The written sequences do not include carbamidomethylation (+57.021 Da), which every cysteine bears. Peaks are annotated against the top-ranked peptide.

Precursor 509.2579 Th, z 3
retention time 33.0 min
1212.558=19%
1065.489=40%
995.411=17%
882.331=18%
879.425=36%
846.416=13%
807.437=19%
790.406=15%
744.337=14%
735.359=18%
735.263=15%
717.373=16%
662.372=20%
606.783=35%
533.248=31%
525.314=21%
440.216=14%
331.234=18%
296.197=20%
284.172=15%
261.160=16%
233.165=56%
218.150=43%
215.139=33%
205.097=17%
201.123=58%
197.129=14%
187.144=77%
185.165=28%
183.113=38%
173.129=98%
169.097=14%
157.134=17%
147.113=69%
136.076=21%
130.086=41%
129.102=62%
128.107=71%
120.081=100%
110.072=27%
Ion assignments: 147.113: y1, 218.150: y2, 331.234: y3, 525.314: y5, 662.372: y6, 879.425: y8, 440.216: y8++, 1065.489: y10, 533.248: y10++, 1212.558: y11, 606.783: y11++, 201.123: b2, 129.102: y1-H2O, 130.086: y1-NH3, 183.113: b2-H2O, 296.197: b3-H2O, 173.129: a2, 187.144: internal TL-CO, 197.129: internal TL-H2O, 205.097: internal FG, 215.139: internal TL, 233.165: internal LF-CO, 261.160: internal LF, 110.072: Imm-H, 120.081: Imm-F
Best match: VTLFGEGCHGHLAK
Est. probability: 0.99
Alternatives: none close
Modified residues: only the fixed ones | Molecular formula: C67H104N20O19S | Intensity explained: 76% | Backbone bonds with an ion: 9 of 13 | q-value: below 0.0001 | Measured neutral mass: 1524.752 Da | Residues the ladder does not order: V1-T2, G5-E6, G7-C8, G10-H11

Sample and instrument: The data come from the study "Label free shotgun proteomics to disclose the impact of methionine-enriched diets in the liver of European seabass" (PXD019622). Derived from Dicentrarchus labrax. Sample details: material: liver; time: 85 days of feeding. Digestion protease: trypsin. Run on Q Exactive.